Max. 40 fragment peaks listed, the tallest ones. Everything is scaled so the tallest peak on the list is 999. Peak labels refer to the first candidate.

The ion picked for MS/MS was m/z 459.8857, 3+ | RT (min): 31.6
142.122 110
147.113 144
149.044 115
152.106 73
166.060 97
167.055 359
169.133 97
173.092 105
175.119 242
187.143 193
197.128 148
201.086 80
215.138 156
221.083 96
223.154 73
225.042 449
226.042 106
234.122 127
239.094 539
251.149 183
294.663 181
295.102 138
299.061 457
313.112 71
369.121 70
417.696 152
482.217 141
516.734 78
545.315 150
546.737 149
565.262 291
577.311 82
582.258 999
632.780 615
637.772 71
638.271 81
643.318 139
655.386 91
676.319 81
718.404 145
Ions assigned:
175.119	y1
187.143	a2
197.128	b2-H2O
215.138	b2
294.663	y4++
417.696	y6++
482.217	y7++
546.737	y8++
582.258	y9++
632.780	y10++
Candidate: LTAEEMDEQRR
Confidence: high, 99%
Next best: none
Formula: C54H92N18O22S
Mass error: -0.1 ppm
Protein's organism: Homo sapiens
Neutral mass: 1376.635 Da

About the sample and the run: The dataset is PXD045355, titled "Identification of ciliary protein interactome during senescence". Material from Homo sapiens was analysed. Sample conditions: strain: RPTEC/TERT1; material: renal proximal tubular epithelial cells; genotype: APEX2 only; extract: streptavidin enrichment of biotinylated proteins. The enzyme used for digestion was trypsin. The peptides were measured on Q Exactive.